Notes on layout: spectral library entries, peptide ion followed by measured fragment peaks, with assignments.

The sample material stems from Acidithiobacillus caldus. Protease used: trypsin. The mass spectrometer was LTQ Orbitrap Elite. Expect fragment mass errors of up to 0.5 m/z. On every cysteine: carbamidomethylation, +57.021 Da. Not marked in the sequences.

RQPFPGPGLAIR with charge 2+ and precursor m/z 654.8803
#1 268.16 7.6 <b2-NH3>
#2 285.15 8.5 <b2>
#3 419.27 5.3 <b8(2+)>
#4 475.89 7.2 <b9(2+)>
#5 501.34 6.3 <a4>
#6 502.78 5.8
#7 511.36 10.9
#8 511.95 8.2
#9 512.30 6.4
#10 529.37 21.9 <b4 or y5>
#11 541.39 5.6
#12 567.90 9.2
#13 568.37 5.3
#14 626.49 14.3 <y6 or b5>
#15 637.42 14.3
#16 637.97 11.4
#17 645.38 9.8
#18 645.93 21.3 <precursor-H2O(2+)>
#19 646.47 100.0
#20 646.94 55.5
#21 683.51 13.4 <y7>
#22 763.53 7.1
#23 779.44 9.4
#24 780.55 46.5 <y8>
#25 781.49 19.5 <y8+i>
#26 837.48 5.6 <b8>
#27 950.63 11.7 <b9>
#28 1021.65 24.3 <b10>
#29 1022.72 10.8 <b10+i>
#30 1024.69 82.2 <y10>
#31 1025.70 52.9 <y10+i>
#32 1095.58 26.4
#33 1096.61 6.2
#34 1106.78 12.1 <a11>
#35 1107.71 8.6
#36 1134.75 36.9 <b11>
#37 1135.75 40.5 <y11-NH3>
#38 1136.75 7.7 <y11-NH3+i>
#39 1152.75 33.3 <y11>
#40 1153.75 18.3 <y11+i>
Confidence: 0.99